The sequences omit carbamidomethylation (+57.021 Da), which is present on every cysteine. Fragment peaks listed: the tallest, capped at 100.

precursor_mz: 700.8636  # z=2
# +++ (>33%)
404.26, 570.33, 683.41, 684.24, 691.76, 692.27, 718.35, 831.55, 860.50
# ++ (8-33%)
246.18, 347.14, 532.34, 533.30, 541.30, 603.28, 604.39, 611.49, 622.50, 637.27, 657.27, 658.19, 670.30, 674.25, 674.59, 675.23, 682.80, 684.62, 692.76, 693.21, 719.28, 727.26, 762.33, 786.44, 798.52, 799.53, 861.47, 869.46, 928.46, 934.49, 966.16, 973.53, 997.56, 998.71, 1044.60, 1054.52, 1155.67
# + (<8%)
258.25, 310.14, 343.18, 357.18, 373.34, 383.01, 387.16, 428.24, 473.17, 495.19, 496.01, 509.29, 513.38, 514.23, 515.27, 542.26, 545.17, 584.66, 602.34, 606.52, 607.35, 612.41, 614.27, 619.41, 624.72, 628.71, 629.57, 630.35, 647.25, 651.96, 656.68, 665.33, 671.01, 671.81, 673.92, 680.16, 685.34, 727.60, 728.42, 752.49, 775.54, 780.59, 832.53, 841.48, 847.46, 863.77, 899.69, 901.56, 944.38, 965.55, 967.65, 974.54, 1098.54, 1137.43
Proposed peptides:
1. AVGEALWAAQGTAR 0.99
Molecular formula: C61H97N19O19
Precursor mass error: -5.8 ppm
Share of listed intensity explained: 38%
Source protein: Hemimethylated DNA-binding domain-containing protein (AB1Y20_008864, A0AB34IVS4)
Precursor neutral mass: 1399.713 Da
Residues the ladder does not order: A1-E4, A13-R14
Matched peaks:
ion	m/z
precursor-H2O^2	692.27
y8	860.50
y4	404.26
y7	674.25
y6	603.28
b8	798.52
b6	541.30
y9	973.53
y5	532.34
y8+i	861.47
b10	997.56
y10	1044.60
y6+i	604.39
b12 or y11-H2O	1155.67
b9	869.46
b8+i	799.53
b11	1054.52
b10+i	998.71
y2	246.18
y3	347.14
a6	513.38
y5-NH3	515.27
b5	428.24
b6+i	542.26
a9	841.48
b4	357.18
y9+i	974.54

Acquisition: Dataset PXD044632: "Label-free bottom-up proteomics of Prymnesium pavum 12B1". The sample originates from Prymnesium parvum. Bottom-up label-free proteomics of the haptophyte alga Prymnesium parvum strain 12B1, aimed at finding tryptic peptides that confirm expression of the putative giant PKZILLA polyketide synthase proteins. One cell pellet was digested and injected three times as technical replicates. Sample details: strain: 12B1; material: lyophilized cell pellet; extract: tryptic peptides (urea/SDS lysate). The protein sample was treated with trypsin for digestion. Which instrument and fragmentation? Orbitrap Fusion and CID. The fragment scans are low resolution (about ±0.5 m/z).